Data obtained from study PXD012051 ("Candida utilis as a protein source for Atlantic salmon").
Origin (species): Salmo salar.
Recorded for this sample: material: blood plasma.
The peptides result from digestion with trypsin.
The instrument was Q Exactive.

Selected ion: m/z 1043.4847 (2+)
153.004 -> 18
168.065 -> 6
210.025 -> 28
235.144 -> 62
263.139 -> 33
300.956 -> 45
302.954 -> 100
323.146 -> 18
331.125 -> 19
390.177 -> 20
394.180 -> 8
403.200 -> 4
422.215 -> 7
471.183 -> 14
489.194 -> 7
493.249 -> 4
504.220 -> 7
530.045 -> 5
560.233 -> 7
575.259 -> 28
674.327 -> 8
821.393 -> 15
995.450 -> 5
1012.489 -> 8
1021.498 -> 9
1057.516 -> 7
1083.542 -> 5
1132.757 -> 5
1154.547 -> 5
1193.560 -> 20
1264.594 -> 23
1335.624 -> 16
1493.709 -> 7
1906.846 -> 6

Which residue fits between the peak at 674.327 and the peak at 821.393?
The step is 147.066; phenylalanine (F) has residue mass 147.068 and matches it.

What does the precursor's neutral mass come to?
The calculation (m/z − 1.00728) × 2 returns 2084.955 Da.

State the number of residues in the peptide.
Residue count: 21.

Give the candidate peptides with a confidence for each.
1. YVASGDSAAAGDSLFVANHAY	90%

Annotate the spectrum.
a2: 235.14
b2: 263.14
ANH internal: 323.15
ASGD internal: 331.13
y3: 390.18
ANHA internal: 394.18
b4-H2O: 403.20
VANH internal: 422.22
y4: 504.22
y5: 575.26
y6: 674.33
y7: 821.39
y11: 1193.56
y12: 1264.59
y13: 1335.62
y15: 1493.71

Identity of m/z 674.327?
m/z 674.327, ion y6, the last 6 residues (VANHAY), charge 1+.

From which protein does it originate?
Fructose-bisphosphate aldolase A (B5DGM7), residues 343 to 363.

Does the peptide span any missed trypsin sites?
The peptide contains none.